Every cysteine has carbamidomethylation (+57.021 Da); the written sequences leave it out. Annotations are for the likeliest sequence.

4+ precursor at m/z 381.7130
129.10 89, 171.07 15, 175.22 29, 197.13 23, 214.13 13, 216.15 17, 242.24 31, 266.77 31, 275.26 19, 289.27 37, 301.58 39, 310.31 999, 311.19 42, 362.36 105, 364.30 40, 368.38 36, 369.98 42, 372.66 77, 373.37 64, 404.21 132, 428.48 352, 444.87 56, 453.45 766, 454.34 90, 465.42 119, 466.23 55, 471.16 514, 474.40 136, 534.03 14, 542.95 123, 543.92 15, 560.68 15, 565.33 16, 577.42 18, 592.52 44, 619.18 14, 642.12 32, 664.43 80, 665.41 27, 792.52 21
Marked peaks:
- y1, 175.22
- b2, 242.24
- y4 2+, 266.77
- b5 2+, 289.27
- y5 2+, 310.31
- y9 3+, 362.36
- y3, 404.21
- y11 3+, 428.48
- b8 2+, 453.45
- y12 3+, 471.16
- y8 2+, 474.40
- y9 2+, 542.95
- b5, 577.42
- y10 2+, 592.52
- y11 2+, 642.12
Call: IKVVHVNDSKNDR - weak, 50%; LKVVHVNDSKNDR - weak, 50%
Mass alone cannot separate the I and L versions.

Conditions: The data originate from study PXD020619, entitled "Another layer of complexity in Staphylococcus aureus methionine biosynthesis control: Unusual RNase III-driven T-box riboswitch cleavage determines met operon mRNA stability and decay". Organism(s): Staphylococcus aureus subsp. aureus str. Newman. The sample: strain: Newman; material: cells; medium: chemically defined medium without methionine; treatment: methionine addition after methionine deprivation; dose: 10 mM methionine. The peptides come from proteins digested with trypsin. Fragment m/z values are accurate only to about 0.5.